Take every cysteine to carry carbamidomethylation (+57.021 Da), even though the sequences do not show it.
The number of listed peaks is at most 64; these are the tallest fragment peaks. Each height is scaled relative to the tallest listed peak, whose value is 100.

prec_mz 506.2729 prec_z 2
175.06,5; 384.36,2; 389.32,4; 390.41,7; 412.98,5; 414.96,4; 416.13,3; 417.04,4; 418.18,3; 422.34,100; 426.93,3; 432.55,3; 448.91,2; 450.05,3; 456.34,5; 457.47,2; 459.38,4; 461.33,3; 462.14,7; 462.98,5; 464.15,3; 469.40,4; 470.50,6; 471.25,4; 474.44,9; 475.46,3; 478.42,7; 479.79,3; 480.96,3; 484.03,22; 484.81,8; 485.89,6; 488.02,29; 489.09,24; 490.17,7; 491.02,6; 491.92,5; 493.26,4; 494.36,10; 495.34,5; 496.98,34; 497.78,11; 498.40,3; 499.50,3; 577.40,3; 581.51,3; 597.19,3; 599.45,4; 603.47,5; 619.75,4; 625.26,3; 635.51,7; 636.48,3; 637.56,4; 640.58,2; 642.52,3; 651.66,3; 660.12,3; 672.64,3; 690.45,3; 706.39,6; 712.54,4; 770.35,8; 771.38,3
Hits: {"APHALSM(ox)LR": "near certain, 99%"}
Formula: C43H74N14O12S; Mass error: -1.9 ppm; Cleavages seen: 3 of 8; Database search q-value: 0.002; Order taken from the database: A1-P2, H3-S6, M7-L8
Peak annotations: y1 +R at 175.06; y7++ at 422.34; b6 at 577.40; p-H2O++ at 496.98

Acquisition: The sample derives from Mycobacterium tuberculosis variant bovis BCG. Sample conditions: strain: BCG; material: membrane vesicles; extract: SDS-PAGE in-gel tryptic digest. The protease here was trypsin. Which instrument? LTQ Orbitrap Velos Pro. Fragment m/z values are accurate only to about 0.5.